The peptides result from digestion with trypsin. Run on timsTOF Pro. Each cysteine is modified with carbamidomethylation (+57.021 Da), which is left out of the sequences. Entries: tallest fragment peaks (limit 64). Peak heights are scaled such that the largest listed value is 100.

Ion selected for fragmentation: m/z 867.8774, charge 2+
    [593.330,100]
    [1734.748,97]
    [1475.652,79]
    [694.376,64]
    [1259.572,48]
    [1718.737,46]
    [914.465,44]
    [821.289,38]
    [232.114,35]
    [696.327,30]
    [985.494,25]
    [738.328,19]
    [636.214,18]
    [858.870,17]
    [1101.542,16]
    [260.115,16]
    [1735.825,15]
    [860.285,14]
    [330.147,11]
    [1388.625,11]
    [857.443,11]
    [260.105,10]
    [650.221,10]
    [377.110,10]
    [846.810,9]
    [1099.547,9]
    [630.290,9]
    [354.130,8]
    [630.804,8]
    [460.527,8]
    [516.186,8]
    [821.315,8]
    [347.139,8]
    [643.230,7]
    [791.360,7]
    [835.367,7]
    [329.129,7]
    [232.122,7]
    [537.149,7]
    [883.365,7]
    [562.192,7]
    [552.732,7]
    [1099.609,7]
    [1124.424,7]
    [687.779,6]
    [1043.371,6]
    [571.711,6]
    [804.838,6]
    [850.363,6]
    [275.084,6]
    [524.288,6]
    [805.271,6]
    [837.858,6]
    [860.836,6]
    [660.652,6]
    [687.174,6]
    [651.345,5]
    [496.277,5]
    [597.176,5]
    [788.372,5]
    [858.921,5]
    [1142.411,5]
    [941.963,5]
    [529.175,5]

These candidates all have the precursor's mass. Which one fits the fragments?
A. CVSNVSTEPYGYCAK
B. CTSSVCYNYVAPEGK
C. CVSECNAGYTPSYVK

CVSECNAGYTPSYVK, listed as C. Matched b and y ions by option: 5 for A, 0 for B and 17 for C.

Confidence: 0.99
Fragment assignments: a2 232.114 | b2 260.105 | b3-H2O 329.129 | b3 347.139 | int SEC 377.110 | y4 496.277 | y5 593.330 | y11^2 630.290 | b5 636.214 | y6 694.376 | y13^2 738.328 | b7 821.289 | y7 857.443 | precursor-H2O^2 858.870 | y8 914.465 | y9 985.494 | y10 1099.547 | b10-H2O 1124.424 | b10 1142.411 | y11 1259.572 | y12 1388.625 | y13 1475.652 | precursor 1734.748